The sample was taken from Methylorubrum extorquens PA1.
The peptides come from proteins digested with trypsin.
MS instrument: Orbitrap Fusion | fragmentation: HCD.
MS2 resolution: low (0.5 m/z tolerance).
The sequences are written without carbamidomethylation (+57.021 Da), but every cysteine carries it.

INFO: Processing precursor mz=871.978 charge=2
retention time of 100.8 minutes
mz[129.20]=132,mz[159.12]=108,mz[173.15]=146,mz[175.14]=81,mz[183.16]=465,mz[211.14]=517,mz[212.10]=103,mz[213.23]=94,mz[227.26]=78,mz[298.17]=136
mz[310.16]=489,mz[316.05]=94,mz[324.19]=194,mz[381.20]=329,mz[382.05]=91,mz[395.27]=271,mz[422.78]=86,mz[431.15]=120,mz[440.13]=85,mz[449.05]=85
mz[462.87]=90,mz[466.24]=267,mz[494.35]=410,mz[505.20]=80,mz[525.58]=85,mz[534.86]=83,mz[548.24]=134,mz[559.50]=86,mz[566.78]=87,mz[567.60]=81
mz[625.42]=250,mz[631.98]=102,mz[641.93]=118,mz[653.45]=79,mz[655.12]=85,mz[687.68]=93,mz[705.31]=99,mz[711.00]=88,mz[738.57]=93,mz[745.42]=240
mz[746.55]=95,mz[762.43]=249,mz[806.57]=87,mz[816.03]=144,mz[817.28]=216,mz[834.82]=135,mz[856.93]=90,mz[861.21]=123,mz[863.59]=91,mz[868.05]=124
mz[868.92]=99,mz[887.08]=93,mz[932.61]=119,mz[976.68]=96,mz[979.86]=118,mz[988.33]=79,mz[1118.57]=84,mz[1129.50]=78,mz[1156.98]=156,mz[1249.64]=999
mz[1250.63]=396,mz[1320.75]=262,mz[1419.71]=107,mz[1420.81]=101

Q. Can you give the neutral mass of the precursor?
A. The neutral mass is 1741.941 Da, from (m/z − 1.00728) × 2.

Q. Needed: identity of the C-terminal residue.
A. It is arginine (R).

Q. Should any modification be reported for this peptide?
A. Nope.

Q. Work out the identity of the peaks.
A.
175.14: y1 +R
559.50: y5
745.42: y6 +W
1249.64: y10
625.42: y10^2
1320.75: y11 +A
1419.71: y12 +V
211.14: b2 +LP
324.19: b3 +I
494.35: b5 +VA
183.16: a2
395.27: a4
466.24: a5
159.12: imm W
746.55: y6+i
1250.63: y10+i
1420.81: y12+i

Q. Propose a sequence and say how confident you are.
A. LPIVAPEYDWASLIR [99%]

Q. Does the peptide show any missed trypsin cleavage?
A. No, none.

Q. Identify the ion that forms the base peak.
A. m/z 1249.64: y10, the last 10 residues (PEYDWASLIR), charge 1+.